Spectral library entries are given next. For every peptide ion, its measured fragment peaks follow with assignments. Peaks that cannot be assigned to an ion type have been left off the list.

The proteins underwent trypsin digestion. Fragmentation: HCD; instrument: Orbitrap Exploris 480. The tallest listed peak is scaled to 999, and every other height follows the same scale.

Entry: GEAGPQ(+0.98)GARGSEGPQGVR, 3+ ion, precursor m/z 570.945
101.071 63 Imm-Q
102.055 48 Imm-E
127.087 280 int(GP-CO)
155.082 416 int(GP)
159.077 409 a2
175.120 182 y1
186.088 45 int(QG)
187.072 661 b2
226.119 59 int(PQ)
227.103 43 int(PQ(+0.98))
240.099 71 b3-H2O
258.109 51 b3
278.664 48 y5++
283.141 52 int(GPQ)
284.125 44 int(GPQ(+0.98))
315.131 45 b4
331.210 60 y3
485.244 123 y15+++
564.941 51 precursor-H2O+++
585.805 490 y12++
613.345 97 y6
641.818 73 y13-NH3++
650.326 359 y13++
698.853 758 y14++
718.854 55 y15-NH3++
727.364 918 y15++
762.882 999 y16++
How sure: confident